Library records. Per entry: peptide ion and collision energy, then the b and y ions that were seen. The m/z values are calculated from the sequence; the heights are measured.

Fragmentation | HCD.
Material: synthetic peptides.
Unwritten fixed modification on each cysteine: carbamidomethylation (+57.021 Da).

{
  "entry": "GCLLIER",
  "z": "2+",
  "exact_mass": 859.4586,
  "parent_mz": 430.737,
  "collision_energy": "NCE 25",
  "Mz": [175.119,218.059,304.162,322.211,331.143,402.226,417.246,444.228,530.330,643.414],
  "int": [70,509,90,20,200,50,380,40,749,999],
  "ion": ["y1+","b2+","y2+","y5++","b3+","y6++","y3+","b4+","y4+","y5+"]
}

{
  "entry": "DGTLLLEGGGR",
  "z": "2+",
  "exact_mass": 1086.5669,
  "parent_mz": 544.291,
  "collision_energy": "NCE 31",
  "Mz": [173.056,175.119,274.103,289.162,346.183,387.187,407.743,475.226,500.271,588.310,613.356,701.394,814.478,915.526],
  "int": [30,20,370,40,340,130,10,500,80,999,10,759,220,10],
  "ion": ["b2+","y1+","b3+","y3+","y4+","b4+","y8++","y5+","b5+","y6+","b6+","y7+","y8+","y9+"]
}

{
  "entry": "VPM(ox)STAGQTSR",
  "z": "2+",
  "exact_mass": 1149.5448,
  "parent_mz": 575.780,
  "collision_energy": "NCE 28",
  "Mz": [197.128,344.164,363.199,431.196,477.719,526.245,532.244,548.279,619.316,720.363,807.396,954.431],
  "int": [40,20,10,10,50,999,10,50,60,40,110,90],
  "ion": ["b2+","b3+","y3+","b4+","y9++","y10++","b5+","y5+","y6+","y7+","y8+","y9+"]
}

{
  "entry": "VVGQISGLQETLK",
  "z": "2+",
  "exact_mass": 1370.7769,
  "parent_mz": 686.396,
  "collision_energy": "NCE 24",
  "Mz": [147.113,199.144,256.166,260.197,361.245,384.224,490.287,494.787,497.308,558.817,584.340,587.327,618.346,636.862,641.362,731.430,754.446,788.451,875.483,882.504,988.567,1011.547,1116.626,1173.647,1272.716],
  "int": [40,430,50,30,50,310,60,40,220,40,40,150,100,120,10,40,30,330,999,10,519,10,40,659,20],
  "ion": ["y1+","b2+","b3+","y2+","y3+","b4+","y4+","y9++","b5+","y10++","b6+","y11++","y5+","y12++","b7+","y6+","b8+","y7+","y8+","b9+","y9+","b10+","y10+","y11+","y12+"]
}